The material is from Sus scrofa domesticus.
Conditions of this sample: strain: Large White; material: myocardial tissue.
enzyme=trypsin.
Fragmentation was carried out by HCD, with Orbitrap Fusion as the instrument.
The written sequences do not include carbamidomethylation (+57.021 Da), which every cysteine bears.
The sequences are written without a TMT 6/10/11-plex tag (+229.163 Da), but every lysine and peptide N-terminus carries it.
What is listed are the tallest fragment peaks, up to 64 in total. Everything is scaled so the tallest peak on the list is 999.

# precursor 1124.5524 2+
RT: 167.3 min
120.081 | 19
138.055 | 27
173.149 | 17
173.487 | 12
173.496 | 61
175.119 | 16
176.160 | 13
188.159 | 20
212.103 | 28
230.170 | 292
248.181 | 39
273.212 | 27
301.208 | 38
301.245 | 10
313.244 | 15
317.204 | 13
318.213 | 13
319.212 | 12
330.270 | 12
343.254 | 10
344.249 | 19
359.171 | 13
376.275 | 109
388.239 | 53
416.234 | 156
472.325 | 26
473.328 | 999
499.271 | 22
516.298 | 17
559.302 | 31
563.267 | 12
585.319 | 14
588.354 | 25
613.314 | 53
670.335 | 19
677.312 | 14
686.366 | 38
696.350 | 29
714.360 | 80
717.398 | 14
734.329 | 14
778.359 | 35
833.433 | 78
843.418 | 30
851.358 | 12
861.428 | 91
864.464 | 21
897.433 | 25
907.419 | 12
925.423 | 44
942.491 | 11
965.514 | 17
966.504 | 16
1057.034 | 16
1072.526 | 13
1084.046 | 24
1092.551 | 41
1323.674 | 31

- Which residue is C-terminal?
  Lysine, symbol K.

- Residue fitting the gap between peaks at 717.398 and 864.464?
  It works out to 147.066, which fits phenylalanine (F) (residue mass 147.068).

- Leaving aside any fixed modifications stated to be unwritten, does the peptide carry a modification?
  Yes, modified as follows: oxidation on M3.

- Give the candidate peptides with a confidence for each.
    ADM[Oxidation]NTFPNFTFEDPK 0.99

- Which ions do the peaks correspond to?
  376.275 = y1 +K, 473.328 = y2 +P, 588.354 = y3 +D, 717.398 = y4 +E, 864.464 = y5 +F, 965.514 = y6 +T, 1323.674 = y9 +PNF, 843.418 = y12(2+) +NTF, 301.208 = b1 +A, 416.234 = b2 +D, 563.267 = b3 +M[Oxidation], 677.312 = b4 +N, 778.359 = b5 +T, 925.423 = b6 +F, 499.271 = b3-CH4SO, 613.314 = b4-CH4SO, 714.360 = b5-CH4SO, 861.428 = b6-CH4SO, 907.419 = b6-H2O, 1072.526 = b8-CH4SO, 273.212 = a1, 388.239 = a2, 897.433 = a6, 1092.551 = p-CH4SO(2+), 212.103 = int(PN), 359.171 = int(FPN), 120.081 = immonium F, 230.170 = cleaved tag

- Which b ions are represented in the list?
  b1, b2, b3, b4, b5 and b6.

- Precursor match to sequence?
  Since the calculated m/z is 1124.5535, the error works out to -0.9 ppm.